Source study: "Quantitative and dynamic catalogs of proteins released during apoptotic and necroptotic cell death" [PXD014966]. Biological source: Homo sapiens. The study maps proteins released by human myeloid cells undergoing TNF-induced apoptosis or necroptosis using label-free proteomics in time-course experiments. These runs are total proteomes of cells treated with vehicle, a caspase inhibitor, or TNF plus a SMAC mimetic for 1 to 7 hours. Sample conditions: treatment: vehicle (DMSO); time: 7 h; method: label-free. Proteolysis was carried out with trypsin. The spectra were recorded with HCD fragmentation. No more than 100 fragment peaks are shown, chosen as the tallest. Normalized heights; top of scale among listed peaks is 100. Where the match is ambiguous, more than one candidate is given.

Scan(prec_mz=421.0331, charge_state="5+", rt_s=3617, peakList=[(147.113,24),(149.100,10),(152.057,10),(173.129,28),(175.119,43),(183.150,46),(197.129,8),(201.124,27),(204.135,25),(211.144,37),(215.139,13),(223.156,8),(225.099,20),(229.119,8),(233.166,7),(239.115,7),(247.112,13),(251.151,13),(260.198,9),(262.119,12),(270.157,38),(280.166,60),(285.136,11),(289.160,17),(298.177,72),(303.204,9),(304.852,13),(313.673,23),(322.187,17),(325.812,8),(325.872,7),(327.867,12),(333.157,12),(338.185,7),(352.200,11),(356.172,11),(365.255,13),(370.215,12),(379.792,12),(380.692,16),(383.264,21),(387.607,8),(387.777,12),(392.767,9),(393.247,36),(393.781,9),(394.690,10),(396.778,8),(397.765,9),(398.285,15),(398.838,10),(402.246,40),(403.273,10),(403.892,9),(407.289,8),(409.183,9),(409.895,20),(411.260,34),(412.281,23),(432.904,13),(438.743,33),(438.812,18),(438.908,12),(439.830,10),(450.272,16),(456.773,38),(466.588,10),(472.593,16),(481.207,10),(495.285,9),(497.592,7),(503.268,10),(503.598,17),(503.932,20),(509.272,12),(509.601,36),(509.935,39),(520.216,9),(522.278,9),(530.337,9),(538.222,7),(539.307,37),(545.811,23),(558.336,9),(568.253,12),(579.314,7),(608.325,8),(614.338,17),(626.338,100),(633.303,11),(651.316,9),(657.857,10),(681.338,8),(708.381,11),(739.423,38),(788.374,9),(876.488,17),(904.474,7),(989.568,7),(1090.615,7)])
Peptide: PLSLFQTSHTLHLSHLNR
Chance of being right: 0.99
Elemental formula: C94H149N29O26 | Monoisotopic mass: 2100.1229 Da | Intensity explained: 58% | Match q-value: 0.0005 | Protein match: Cell cycle and apoptosis regulator protein 2 (CCAR2, Q8N163) | Location: 163-180 | Organism: Homo sapiens | Precursor neutral mass: 2100.129 Da | Order not shown by the fragments: P1-L2
Assigned peaks: int(LS-CO) (173.129) | y1 (175.119) | a2 (183.150) | int(TL-H2O) (197.129) | int(LS) (201.124) | b2 (211.144) | int(TL) (215.139) | int(LH-CO) (223.156) | int(SH) (225.099) | int(HT) (239.115) | int(LH) (251.151) | y4 2+ (270.157) | b3-H2O (280.166) | y2 (289.160) | b3 (298.177) | y5 2+ (313.673) | int(HLS) (338.185) | int(HTL) (352.200) | y6 2+ (370.215) | a4 (383.264) | b4-H2O (393.247) | y3 (402.246) | y10 3+ (409.895) | b4 (411.260) | y7 2+ (438.743) | y11 3+ (438.908) | y12 3+ (472.593) | y8 2+ (495.285) | y4-NH3 (522.278) | a5 (530.337) | y4 (539.307) | y9 2+ (545.811) | b5 (558.336) | y5-H2O (608.325) | y10 2+ (614.338) | y5 (626.338) | y11 2+ (657.857) | y12 2+ (708.381) | y6 (739.423) | y7 (876.488) | y8 (989.568) | y9 (1090.615)